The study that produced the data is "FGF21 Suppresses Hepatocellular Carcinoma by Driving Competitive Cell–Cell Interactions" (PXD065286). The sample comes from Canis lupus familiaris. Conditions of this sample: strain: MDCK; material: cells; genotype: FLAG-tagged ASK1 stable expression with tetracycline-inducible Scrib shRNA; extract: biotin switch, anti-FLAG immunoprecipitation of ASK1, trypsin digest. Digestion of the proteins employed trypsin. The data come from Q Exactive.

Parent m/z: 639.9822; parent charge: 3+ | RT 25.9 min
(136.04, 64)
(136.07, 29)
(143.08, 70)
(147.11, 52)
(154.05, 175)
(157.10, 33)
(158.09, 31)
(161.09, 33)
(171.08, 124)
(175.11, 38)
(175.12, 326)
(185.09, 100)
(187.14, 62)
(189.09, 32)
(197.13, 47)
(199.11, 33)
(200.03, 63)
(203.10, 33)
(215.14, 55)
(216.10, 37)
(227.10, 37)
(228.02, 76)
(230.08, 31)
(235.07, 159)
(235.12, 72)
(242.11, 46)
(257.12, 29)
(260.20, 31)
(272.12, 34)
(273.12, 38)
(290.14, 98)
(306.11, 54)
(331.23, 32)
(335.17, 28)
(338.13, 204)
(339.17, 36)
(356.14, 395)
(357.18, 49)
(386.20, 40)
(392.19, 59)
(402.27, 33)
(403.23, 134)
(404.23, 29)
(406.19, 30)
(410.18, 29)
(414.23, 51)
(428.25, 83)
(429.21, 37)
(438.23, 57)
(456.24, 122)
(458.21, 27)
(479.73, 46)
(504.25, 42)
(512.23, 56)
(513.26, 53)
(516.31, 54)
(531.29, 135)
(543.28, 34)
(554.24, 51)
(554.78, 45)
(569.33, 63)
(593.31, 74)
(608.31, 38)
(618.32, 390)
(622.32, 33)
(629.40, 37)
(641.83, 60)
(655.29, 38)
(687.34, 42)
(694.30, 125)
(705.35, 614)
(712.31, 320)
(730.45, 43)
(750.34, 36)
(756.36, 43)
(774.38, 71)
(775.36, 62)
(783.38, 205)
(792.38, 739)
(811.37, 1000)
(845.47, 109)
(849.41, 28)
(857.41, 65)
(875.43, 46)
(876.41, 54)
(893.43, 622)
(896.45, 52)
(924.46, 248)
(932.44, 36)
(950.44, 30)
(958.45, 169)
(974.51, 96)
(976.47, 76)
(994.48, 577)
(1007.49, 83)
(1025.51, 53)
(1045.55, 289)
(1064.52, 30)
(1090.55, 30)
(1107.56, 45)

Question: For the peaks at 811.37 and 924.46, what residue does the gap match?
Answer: Subtraction gives 113.09, which matches the residue mass of leucine or isoleucine (L/I) (113.08).

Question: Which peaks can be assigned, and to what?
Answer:
175.12  y1 +R
290.14  y2 +D
403.23  y3 +L
531.29  y4 +Q
618.32  y5 +S
705.35  y6 +S
792.38  y7 +S
893.43  y8 +T
994.48  y9 +T
1107.56  y10 +I
356.14  b3 +SMH
227.10  b4++ +P
554.24  b5 +T
655.29  b6 +T
712.31  b7 +G
811.37  b8 +V
406.19  b8++
924.46  b9 +I
1025.51  b10 +T
513.26  b10++
158.09  y1-NH3
273.12  y2-NH3
386.20  y3-NH3
687.34  y6-H2O
774.38  y7-H2O
875.43  y8-H2O
976.47  y9-H2O
338.13  b3-H2O
694.30  b7-H2O
1007.49  b10-H2O
504.25  b10-H2O++
554.78  b11-H2O++
783.38  a8
157.10  int. GV
161.09  int. TS-CO
171.08  int. TS-H2O
175.11  int. TT-CO
185.09  int. TT-H2O
187.14  int. IT-CO
189.09  int. TS
197.13  int. IT-H2O
199.11  int. PT
203.10  int. TT
215.14  int. IT
216.10  int. SQ
235.12  int. HP
357.18  int. QLD
456.24  int. PTTGV
569.33  int. PTTGVI

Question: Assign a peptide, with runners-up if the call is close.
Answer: SMHPTTGVITTSSSQLDR
Assignment confidence: confident, 99%
Also possible: n/a

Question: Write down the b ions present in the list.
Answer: b3, b4, b5, b6, b7, b8, b9 and b10.

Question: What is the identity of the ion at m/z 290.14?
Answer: m/z 290.14, ion y2, the last 2 residues (DR), charge 1+.

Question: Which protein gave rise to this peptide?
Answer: Desmocollin 1 (DSC2, A0A8C0LTT0), residues 295 to 312; it is shared, with other genes numbering 1.